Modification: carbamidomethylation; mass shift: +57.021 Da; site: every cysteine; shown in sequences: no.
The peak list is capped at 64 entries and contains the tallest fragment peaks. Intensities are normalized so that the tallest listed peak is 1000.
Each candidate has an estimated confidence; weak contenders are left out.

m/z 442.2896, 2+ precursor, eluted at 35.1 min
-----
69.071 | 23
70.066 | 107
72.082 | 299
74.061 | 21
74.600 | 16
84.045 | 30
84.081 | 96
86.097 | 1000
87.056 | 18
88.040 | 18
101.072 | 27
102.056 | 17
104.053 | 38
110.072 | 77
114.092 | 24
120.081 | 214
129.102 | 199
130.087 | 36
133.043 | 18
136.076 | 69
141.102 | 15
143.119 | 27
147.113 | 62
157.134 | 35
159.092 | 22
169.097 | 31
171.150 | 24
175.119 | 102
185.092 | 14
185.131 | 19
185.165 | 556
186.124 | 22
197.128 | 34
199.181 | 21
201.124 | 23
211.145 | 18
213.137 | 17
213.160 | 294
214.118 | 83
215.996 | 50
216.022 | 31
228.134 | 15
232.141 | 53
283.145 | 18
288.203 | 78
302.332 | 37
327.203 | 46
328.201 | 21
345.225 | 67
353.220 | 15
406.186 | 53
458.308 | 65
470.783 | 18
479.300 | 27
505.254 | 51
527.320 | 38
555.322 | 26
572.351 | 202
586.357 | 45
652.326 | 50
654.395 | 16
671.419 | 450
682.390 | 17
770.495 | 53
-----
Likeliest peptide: IVVNLIGR
Confidence: 99%
Also possible: none
PTMs: none | Precursor error: -0.5 ppm | Intensity explained: 64% | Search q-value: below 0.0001 | From protein: SSU ribosomal protein S8P/S15A (QR46_2705, A0A132NT71) | Position in protein: 77-84 | Residues the ladder does not order: none
Ion assignments: 72.08 V immonium; 86.10 L/I immonium; 87.06 N immonium; 175.12 y1; 185.17 a2; 186.12 internal VN-28; 213.16 b2; 214.12 internal VN; 228.13 internal NL; 232.14 y2; 327.20 internal VNL; 328.20 y3-17; 345.23 y3; 458.31 y4; 555.32 y5-17; 572.35 y5; 654.40 y6-17; 671.42 y6; 770.50 y7

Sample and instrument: The sample was obtained from Giardia duodenalis assemblage B. Conditions of this sample: strain: WBC6; material: trophozoites; genotype: wild type (untransfected); medium: modified TYI-S-33. Proteins were proteolysed with trypsin. Acquisition details: instrument Q Exactive HF, fragmentation HCD.